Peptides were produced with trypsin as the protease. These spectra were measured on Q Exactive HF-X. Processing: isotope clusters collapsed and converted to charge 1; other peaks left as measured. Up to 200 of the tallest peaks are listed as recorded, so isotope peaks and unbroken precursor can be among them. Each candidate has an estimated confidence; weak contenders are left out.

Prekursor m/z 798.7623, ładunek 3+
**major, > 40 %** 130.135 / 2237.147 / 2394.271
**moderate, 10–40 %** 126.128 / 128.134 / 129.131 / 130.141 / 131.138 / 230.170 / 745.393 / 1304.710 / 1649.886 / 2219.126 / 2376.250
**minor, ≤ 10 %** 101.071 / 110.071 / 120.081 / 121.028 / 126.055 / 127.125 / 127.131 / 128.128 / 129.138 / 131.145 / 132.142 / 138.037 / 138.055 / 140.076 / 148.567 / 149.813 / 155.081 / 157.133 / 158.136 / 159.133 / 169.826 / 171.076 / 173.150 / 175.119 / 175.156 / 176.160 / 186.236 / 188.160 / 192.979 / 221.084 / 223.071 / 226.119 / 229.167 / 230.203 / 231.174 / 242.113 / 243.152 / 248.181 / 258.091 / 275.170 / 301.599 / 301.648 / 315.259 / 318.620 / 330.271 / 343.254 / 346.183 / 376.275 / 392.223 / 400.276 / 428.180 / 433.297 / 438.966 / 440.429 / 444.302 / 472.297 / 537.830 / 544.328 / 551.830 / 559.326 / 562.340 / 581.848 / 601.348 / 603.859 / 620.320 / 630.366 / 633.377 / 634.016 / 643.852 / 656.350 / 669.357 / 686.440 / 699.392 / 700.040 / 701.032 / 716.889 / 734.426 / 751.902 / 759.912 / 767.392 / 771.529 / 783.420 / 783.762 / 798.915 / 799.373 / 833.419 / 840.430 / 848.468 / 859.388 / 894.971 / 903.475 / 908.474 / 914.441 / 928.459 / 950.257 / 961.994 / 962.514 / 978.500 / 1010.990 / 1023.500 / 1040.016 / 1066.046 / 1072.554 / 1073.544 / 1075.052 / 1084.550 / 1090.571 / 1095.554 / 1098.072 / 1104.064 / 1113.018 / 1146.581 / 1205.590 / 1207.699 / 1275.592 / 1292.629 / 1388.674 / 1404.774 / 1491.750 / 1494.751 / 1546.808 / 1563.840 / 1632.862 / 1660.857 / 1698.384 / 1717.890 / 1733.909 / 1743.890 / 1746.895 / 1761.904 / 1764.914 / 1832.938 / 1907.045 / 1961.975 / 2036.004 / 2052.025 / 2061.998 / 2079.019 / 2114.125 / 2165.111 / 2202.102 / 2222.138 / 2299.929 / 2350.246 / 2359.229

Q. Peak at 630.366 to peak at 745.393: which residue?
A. They sit 115.027 apart, and that matches aspartate (D) (residue mass 115.027).

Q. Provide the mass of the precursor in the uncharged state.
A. The neutral mass is 2393.265 Da, from (m/z − 1.00728) × 3.

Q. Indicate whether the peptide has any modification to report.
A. Yes. To be listed: a TMT 6/10/11-plex tag on the N-terminus, a TMT 6/10/11-plex tag on K6 and a TMT 6/10/11-plex tag on K16.

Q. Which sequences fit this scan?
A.
- (tmt)-LESADK(tmt)SDQNNTAEGK(tmt) (high)

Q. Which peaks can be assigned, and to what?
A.
376.28 y1
433.30 y2
562.34 y3
633.38 y4
734.43 y5
848.47 y6
962.51 y7
1090.57 y8
1205.59 y9
1292.63 y10
1649.89 y11
1764.91 y12
961.99 y14²⁺
2052.03 y15
343.25 b1
472.30 b2
559.33 b3
630.37 b4
745.39 b5
551.83 b6²⁺
1304.71 b8
716.89 b9²⁺
1546.81 b10
1660.86 b11
1761.90 b12
1832.94 b13
1961.98 b14
544.33 y3-H2O
1072.55 y8-H2O
1073.54 y8-NH3
1275.59 y10-NH3
1632.86 y11-NH3
1746.90 y12-H2O
643.85 b8-H2O²⁺
1743.89 b12-H2O
315.26 a1
444.30 a2
1733.91 a12
2394.27 p
101.07 imm(Q)
230.17 tag ion
126.13 reporter ion
127.13 reporter ion
127.13 reporter ion
128.13 reporter ion
128.13 reporter ion
129.13 reporter ion
129.14 reporter ion
130.14 reporter ion
130.14 reporter ion
131.14 reporter ion
131.15 reporter ion
132.14 reporter ion+i
231.17 tag ion+i

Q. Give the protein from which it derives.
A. THUMP domain-containing protein 1 (THUMPD1, Q9NXG2), residues 289 to 304.